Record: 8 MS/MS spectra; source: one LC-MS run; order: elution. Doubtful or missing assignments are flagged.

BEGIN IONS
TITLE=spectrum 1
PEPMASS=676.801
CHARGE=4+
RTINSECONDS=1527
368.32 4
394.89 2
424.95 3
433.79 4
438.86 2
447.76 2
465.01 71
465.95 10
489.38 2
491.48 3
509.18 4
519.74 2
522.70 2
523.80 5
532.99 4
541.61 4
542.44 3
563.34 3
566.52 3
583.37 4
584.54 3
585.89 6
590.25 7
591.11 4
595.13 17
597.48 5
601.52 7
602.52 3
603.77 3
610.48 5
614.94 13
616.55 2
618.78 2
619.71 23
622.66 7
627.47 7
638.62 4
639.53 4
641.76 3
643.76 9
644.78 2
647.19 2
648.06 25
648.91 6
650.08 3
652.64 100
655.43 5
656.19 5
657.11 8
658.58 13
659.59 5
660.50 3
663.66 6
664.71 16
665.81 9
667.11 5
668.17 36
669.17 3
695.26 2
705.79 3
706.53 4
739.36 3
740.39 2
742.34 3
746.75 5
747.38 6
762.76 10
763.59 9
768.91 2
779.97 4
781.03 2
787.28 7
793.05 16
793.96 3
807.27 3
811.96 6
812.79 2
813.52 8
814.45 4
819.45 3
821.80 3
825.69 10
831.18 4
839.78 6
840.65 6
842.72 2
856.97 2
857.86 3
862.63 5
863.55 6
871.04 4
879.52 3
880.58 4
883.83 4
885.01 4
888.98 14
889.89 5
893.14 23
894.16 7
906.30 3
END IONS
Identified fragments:
465.01	y7(2+)
825.69	y20(3+)
648.06	b11(2+)
888.98	b15(2+)
652.64	p-H3PO4(4+)
Candidate: VMHTQC(cam)HSTPDS(ph)AEDVRKLC(cam)PR
ID confidence: 0.90
Monoisotopic mass: 2703.1717 Da | Organism: Mus musculus

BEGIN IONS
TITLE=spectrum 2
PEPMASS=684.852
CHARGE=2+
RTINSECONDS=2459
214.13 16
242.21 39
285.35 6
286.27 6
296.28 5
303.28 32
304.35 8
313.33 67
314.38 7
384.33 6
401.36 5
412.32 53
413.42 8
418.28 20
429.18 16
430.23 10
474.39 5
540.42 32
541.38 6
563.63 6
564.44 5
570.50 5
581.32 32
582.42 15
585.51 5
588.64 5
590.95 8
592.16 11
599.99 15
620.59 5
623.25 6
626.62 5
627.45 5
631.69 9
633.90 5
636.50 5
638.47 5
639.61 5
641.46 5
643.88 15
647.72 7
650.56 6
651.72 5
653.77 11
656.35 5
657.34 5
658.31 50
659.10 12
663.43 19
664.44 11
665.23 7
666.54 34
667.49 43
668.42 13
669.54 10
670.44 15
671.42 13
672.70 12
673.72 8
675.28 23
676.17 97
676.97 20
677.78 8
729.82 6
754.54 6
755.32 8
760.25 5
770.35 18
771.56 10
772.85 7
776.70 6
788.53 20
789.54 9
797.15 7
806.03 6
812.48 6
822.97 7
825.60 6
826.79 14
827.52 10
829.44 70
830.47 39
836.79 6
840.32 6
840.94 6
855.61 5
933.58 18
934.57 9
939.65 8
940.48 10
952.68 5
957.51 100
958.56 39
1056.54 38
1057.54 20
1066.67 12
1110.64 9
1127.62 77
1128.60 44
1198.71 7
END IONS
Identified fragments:
303.28	y2 +QR
418.28	y3 +D
581.32	y4 +Y
829.44	y6 +FT
957.51	y7 +Q
1056.54	y8 +V
1127.62	y9 +A
1198.71	y10 +A
599.99	y10(2+)
242.21	b2 +(cam)-IA
313.33	b3 +A
412.32	b4 +V
540.42	b5 +Q
788.53	b7 +FT
1066.67	b9 +YD
812.48	y6-NH3
940.48	y7-NH3
1110.64	y9-NH3
670.44	b6-NH3
933.58	b8-H2O
214.13	a2
384.33	a4
676.17	p-H2O(2+)
413.42	b4 13C
541.38	b5 13C
582.42	y4 13C
789.54	b7 13C
830.47	y6 13C
958.56	y7 13C
1057.54	y8 13C
1128.60	y9 13C
Candidate: (cam)-IAAVQFTYDQR
ID confidence: 0.85
Monoisotopic mass: 1367.6834 Da | Organism: Mus musculus

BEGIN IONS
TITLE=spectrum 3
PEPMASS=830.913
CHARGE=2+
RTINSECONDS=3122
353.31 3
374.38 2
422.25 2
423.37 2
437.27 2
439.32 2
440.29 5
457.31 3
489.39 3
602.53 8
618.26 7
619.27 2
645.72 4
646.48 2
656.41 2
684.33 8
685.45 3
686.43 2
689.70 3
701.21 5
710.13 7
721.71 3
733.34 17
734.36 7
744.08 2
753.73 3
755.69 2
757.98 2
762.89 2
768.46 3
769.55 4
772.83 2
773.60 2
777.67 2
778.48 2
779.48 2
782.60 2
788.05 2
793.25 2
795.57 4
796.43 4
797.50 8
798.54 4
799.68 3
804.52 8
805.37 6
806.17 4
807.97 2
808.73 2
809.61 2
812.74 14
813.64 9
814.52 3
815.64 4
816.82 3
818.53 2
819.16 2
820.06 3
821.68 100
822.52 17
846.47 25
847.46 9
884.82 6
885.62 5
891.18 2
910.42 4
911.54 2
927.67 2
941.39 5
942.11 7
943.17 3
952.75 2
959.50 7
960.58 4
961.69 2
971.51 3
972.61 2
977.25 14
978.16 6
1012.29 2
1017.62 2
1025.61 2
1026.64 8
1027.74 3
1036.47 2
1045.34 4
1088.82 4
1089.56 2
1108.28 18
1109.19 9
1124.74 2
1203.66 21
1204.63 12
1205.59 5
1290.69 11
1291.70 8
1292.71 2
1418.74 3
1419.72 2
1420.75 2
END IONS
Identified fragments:
374.38	y3 +QAR
489.39	y4 +D
618.26	y5 +E
733.34	y6 +D
846.47	y7 +L
959.50	y8 +I
1203.66	y10 +PF
602.53	y10(2+)
1290.69	y11 +S
1418.74	y12 +Q
457.31	b4
814.52	b7 +PFI
927.67	b8 +L
1089.56	y9-NH3
353.31	b3-NH3
440.29	b4-NH3
684.33	b6-NH3
797.50	b7-NH3
1025.61	b9-NH3
821.68	p-H2O(2+)
619.27	y5 13C
685.45	b6-NH3 13C
734.36	y6 13C
798.54	b7-NH3 13C
847.46	y7 13C
960.58	y8 13C
1204.63	y10 13C
1291.70	y11 13C
1419.72	y12 13C
Candidate: QLQSPFILDEDQAR isolated at M+1
ID confidence: 0.70
Other candidates: Q(deam)LQSPFILDEDQAR - 0.10; QLQ(deam)SPFILDEDQAR - 0.05
Organism: Mus musculus

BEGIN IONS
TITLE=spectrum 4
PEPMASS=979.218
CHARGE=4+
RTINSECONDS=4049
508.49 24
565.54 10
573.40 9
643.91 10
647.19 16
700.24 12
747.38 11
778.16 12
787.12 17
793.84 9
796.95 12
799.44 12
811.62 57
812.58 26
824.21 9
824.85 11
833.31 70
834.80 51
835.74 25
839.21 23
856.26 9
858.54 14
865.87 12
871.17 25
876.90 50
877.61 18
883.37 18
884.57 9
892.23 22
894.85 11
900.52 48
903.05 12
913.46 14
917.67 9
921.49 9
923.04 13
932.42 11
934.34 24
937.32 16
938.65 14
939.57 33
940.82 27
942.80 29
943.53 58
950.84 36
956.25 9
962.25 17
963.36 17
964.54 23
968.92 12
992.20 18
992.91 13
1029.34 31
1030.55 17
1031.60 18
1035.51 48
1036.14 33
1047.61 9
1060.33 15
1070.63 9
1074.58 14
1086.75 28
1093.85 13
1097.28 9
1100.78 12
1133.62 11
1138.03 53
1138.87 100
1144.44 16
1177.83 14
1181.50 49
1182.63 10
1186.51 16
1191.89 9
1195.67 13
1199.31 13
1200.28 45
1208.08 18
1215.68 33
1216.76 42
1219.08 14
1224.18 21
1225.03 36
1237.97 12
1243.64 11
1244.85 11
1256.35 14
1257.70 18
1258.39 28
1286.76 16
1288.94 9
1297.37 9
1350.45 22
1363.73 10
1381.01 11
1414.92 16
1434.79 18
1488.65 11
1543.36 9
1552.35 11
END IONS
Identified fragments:
811.62	y7
939.57	y8 +Q
1086.75	y9 +F
1215.68	y10 +E
1286.76	y11 +A
1074.58	y19(2+)
778.16	b13(2+)
1047.61	b18(2+)
1257.70	b22(2+)
876.90	b23(3+) +L
900.52	b24(3+) +A
943.53	b25(3+) +E
1138.03	b30(3+)
1208.08	b21(2+) or y32(3+)
812.58	y7 13C
Candidate: KYEATLEKC(cam)C(cam)AEANPPAC(cam)YGTVLAEFQPLVEEPK isolated at M+1
ID confidence: 0.85
Monoisotopic mass: 3911.8420 Da | Organism: Mus musculus

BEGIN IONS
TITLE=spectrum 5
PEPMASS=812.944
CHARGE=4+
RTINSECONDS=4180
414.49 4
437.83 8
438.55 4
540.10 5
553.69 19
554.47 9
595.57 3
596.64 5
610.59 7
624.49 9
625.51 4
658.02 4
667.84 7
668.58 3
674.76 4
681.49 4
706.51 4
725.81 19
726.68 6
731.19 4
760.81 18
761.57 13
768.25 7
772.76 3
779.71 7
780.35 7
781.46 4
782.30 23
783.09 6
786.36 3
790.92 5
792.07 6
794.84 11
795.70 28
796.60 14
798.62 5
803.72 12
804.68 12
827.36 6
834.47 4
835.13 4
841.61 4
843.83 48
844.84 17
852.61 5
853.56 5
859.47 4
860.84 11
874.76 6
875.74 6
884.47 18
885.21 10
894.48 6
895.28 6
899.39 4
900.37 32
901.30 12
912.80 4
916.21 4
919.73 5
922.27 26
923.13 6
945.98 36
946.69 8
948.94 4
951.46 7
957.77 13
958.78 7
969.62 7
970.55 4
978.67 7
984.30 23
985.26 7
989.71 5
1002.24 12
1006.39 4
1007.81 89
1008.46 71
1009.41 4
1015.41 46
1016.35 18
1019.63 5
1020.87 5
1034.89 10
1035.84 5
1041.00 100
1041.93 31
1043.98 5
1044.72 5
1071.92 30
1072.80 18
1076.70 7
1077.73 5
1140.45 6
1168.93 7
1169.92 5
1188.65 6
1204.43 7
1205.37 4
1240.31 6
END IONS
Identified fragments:
624.49	y5
989.71	y8 +DLH
1076.70	y9 +S
843.83	y16(2+)
900.37	y17(2+) +L
957.77	y18(2+) +D
1015.41	y19(2+) +D
1071.92	y20(2+) +L
760.81	y21(3+) +H
1041.00	y31(3+)
841.61	b9
969.62	b11 +AG
725.81	b15(2+)
782.30	b16(2+) +L
884.47	a10
625.51	y5 13C
970.55	b11 13C
1077.73	y9 13C
Candidate: KIADALASAAGHLDDLPGALSALSDLHAHKLR isolated at M+1
ID confidence: 0.99
Monoisotopic mass: 3246.7473 Da | Organism: Mus musculus

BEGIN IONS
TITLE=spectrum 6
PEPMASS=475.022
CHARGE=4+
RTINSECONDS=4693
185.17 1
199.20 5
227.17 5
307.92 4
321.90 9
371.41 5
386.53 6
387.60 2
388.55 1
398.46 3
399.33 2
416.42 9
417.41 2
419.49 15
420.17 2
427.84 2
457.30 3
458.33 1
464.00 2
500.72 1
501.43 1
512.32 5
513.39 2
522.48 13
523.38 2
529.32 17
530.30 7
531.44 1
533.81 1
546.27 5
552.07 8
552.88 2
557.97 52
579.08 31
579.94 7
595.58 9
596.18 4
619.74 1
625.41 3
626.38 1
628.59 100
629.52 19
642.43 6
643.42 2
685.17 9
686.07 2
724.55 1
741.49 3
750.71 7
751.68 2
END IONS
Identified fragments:
416.42	y3 +QIR
371.41	y6(2+) +LLV
685.17	y11(2+)
595.58	y15(3+)
579.08	b10(2+)
417.41	y3 13C
Candidate: LGEDLN(deam)KWQALLVQIR
ID confidence: 0.15
Other candidates: LGEDLNKWQALLVQIR isolated at M+1 - 0.10; LGEDLNKWQ(deam)ALLVQIR - 0.05

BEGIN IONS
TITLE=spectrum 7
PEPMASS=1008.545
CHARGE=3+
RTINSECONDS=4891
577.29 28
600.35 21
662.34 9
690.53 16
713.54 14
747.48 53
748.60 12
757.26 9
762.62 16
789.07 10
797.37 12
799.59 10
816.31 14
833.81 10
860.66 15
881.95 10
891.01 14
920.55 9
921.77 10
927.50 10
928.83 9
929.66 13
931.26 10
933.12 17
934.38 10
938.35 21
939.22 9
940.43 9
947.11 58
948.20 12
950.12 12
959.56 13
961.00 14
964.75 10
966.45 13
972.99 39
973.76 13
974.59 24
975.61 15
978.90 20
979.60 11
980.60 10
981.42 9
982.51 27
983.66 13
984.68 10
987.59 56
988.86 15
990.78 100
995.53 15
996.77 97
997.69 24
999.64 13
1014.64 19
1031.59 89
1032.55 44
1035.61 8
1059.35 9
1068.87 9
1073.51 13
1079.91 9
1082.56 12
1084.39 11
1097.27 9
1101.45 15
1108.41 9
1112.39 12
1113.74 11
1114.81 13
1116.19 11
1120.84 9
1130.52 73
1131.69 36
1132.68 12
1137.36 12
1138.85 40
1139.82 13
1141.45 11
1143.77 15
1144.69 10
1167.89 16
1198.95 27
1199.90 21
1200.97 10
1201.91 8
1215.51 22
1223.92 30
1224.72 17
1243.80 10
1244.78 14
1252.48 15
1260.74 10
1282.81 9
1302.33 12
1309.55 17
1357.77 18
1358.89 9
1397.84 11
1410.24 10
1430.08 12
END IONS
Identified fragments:
577.29	y6
747.48	y8 +GI
974.59	y10 +NL
1031.59	y11 +G
1130.52	y12 +V
972.99	y20(2+)
762.62	b7
891.01	b17(2+)
996.77	b19(2+) +LV
1082.56	b21(2+) +GN
1138.85	b22(2+) +L
1167.89	b23(2+) +G
1243.80	y13 or b25-H2O(2+)
748.60	y8 13C
975.61	y10 13C
1032.55	y11 13C
Candidate: LPPNKLVSDDLDSSLAN(deam)LVGNLGIGNGTTK
ID confidence: 0.45
Other candidates: LPPNKLVSDDLDSSLANLVGNLGIGNGTTK isolated at M+1 - 0.10

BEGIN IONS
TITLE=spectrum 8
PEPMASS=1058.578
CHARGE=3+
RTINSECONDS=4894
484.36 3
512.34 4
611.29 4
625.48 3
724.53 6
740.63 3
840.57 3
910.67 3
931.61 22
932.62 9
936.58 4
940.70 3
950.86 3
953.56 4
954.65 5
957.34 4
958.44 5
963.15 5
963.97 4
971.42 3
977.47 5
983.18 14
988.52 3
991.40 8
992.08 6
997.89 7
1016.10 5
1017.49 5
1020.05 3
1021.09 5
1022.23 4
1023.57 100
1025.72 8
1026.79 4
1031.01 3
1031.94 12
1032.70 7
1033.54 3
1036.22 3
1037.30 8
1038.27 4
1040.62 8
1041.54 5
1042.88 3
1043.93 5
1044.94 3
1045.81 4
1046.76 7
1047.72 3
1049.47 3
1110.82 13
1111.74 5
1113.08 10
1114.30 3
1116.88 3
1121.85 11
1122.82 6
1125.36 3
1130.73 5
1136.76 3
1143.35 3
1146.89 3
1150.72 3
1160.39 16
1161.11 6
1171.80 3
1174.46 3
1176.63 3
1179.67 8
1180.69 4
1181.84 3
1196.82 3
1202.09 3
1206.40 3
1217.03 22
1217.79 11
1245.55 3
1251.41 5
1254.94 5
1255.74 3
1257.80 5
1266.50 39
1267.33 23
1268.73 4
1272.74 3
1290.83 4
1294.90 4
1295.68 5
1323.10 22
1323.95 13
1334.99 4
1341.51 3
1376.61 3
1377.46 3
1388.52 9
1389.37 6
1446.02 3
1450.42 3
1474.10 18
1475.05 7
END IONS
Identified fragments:
484.36	y4
1217.03	y24(2+)
1388.52	y28(2+)
1160.39	b22(2+)
Candidate: LFHAQGSAVLGQQAPAFPFPRVAVGAALHSK isolated at M+1
ID confidence: 0.15
Other candidates: ELVNWLIRNGHIATRAQAIAIGQAMVDGR - 0.10; LFHAQGSAVLGQQ(deam)APAFPFPRVAVGAALHSK - 0.05

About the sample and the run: Species sampled: Mus musculus. Cochlear proteomes of adult mice with normal hearing and with noise-induced hearing loss (after 130 dB SPL white noise) were compared, with neonatal mice as a third group. The aim was to find proteins and pathways linked to hearing loss and regeneration. Sample conditions: strain: BALB/c; material: cochlea. Digested with trypsin. Fragmentation by CID; spectra measured on LTQ Orbitrap Velos. Fragment m/z values are accurate only to about 0.5.